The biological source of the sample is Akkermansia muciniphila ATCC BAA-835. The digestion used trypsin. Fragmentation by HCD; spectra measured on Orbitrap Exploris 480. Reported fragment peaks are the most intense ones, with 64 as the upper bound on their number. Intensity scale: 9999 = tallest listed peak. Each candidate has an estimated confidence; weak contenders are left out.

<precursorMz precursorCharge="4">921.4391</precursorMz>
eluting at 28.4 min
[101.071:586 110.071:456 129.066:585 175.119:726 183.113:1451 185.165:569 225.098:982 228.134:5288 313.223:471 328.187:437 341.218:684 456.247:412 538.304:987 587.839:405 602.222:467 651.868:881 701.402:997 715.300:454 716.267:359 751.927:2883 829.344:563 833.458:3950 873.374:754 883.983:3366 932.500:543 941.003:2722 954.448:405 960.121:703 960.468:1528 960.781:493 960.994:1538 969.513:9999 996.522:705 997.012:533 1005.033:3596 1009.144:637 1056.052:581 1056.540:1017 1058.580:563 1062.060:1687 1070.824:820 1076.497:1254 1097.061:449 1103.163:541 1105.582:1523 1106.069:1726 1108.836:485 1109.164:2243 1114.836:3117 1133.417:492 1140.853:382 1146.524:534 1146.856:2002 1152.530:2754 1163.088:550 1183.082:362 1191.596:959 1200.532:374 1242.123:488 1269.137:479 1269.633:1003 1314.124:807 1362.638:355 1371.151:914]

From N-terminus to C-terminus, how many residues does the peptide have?
35 residues in total.

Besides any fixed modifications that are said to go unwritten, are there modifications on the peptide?
The answer is no.

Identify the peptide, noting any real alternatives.
GAVLDSDFHNGSTGDSNAGNTYTVQVPSRGNYILR, almost certain, 99%

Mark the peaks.
969.51 -> y17++ | 228.13 -> b3 | 833.46 -> y14++ | 1005.03 -> y18++ | 883.98 -> y15++ | 751.93 -> y13++ | 941.00 -> y16++ | 1062.06 -> y19++ | 960.99 -> y17-NH3++ | 1105.58 -> y20++ | 1076.50 -> y30+++ | 701.40 -> y12++ | 538.30 -> y9++ | 1191.60 -> y22++ | 1371.15 -> y26++ | 651.87 -> y11++ | 873.37 -> b18++ | 175.12 -> y1 | 996.52 -> y18-NH3++ | 960.12 -> y27+++ | 341.22 -> b4 | 1009.14 -> y28+++ | 101.07 -> a2 | 129.07 -> b2 | 829.34 -> b17-NH3++ | 1058.58 -> y9-NH3 | 1163.09 -> y21++ | 932.50 -> y16-NH3++ | 1242.12 -> y23++ | 313.22 -> a4 | 110.07 -> imm H | 1097.06 -> y20-NH3++ | 328.19 -> internal VLD | 456.25 -> b5 | 587.84 -> y10++ | 1200.53 -> b12 | 1183.08 -> y22-NH3++ | 1362.64 -> y26-NH3++

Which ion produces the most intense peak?
At m/z 969.513 the ion is y17++, which denotes the last 17 residues (GNTYTVQVPSRGNYILR), charge 2+.

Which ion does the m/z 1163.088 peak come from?
m/z 1163.088 is labelled y21++, which refers to the last 21 residues (DSNAGNTYTVQVPSRGNYILR), charge 2+.

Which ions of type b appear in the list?
b2, b3, b4, b5, b12 and b18.